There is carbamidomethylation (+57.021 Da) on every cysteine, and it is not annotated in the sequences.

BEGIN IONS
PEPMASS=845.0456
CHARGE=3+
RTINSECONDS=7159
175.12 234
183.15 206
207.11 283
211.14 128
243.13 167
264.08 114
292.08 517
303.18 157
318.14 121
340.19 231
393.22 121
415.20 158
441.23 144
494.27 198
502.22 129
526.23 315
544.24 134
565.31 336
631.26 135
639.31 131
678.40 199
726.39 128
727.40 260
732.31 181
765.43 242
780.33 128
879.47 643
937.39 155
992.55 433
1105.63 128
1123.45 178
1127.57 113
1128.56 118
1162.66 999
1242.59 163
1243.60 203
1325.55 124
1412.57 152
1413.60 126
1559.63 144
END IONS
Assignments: 544.24 -> b5-H2O | 780.33 -> y12^2 | 937.39 -> y7 | 1123.45 -> y8 | 1325.55 -> y10 | 1412.57 -> y11 | 1559.63 -> y12
Ranked matches:
1. EPSFTELGIFSAMWNEHCSYK (fairly high)
Modified residues: only the fixed ones
Formula: C114H161N27O35S2
Monoisotopic mass: 2532.1090 Da
Mass error: +2.4 ppm
Organism: Paracoccus denitrificans
Order not shown by the fragments: E1-I9, A12-M13, N15-K21

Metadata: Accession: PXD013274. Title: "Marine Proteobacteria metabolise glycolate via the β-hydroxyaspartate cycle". Taxonomy: Paracoccus denitrificans PD1222. Conditions of this sample: strain: PD1222; material: cells; time: mid-exponential phase; extract: SDS lysate, tryptic peptides (SP3). The digestion used trypsin. The peptides were measured on Q Exactive.